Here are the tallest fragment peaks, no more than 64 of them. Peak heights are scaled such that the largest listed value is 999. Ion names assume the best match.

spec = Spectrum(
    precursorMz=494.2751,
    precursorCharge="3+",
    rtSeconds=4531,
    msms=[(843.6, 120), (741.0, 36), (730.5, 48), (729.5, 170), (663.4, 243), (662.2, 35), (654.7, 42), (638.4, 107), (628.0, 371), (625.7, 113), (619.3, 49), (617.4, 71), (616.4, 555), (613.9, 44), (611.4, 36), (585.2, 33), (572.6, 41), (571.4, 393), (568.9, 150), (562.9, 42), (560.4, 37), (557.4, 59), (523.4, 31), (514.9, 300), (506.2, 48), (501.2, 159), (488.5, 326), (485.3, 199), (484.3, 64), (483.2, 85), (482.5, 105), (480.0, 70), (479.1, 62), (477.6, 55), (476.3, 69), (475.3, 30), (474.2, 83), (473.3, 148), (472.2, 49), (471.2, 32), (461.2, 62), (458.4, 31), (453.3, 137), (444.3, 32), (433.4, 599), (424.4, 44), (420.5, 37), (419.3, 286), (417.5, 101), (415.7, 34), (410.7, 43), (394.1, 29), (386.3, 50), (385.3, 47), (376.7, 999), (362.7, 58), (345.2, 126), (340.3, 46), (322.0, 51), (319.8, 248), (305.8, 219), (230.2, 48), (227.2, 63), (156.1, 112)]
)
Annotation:
mz,ion
156.1,y1
227.2,y2
340.3,y3
453.3,y4
616.4,y5
729.5,y6
843.6,y7
568.9,y10²⁺
345.2,b1
444.3,b2
638.4,b4
319.8,b4²⁺
376.7,b5²⁺
433.4,b6²⁺
514.9,b7²⁺
571.4,b8²⁺
628.0,b9²⁺
663.4,b10²⁺
483.2,b3-H2O
473.3,a3
488.5,p-H2O³⁺
617.4,y5 iso1
730.5,y6 iso1
Likeliest peptide: [+229.1629]-DVGHNIYILAH
Reliability: confident
Chemical formula: C65[13C]4H106N17[15N]O18
Theoretical neutral mass: 1479.8037 Da
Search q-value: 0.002
Taxon: Homo sapiens
Measured neutral mass: 1479.803 Da
Cleavage: one end was not made by the enzyme
Residues whose order the peaks leave open: G3-H4

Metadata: The material is from Homo sapiens. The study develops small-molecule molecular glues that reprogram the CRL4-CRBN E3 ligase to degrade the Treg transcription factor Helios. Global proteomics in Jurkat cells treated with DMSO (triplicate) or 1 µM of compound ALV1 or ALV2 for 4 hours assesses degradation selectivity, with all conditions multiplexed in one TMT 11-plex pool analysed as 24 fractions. Conditions of this sample: run type: fraction series; strain: Jurkat; material: cells; health: T-cell acute lymphoblastic leukemia cell line; time: 4 hours; tmt channels: vehicle (DMSO) x3, ALV1 1 µM, ALV2 1 µM; fraction: 12. Digestion of the proteins employed trypsin. Fragmentation: CID; instrument: Orbitrap Fusion Lumos. MS2 resolution: low (0.5 m/z tolerance).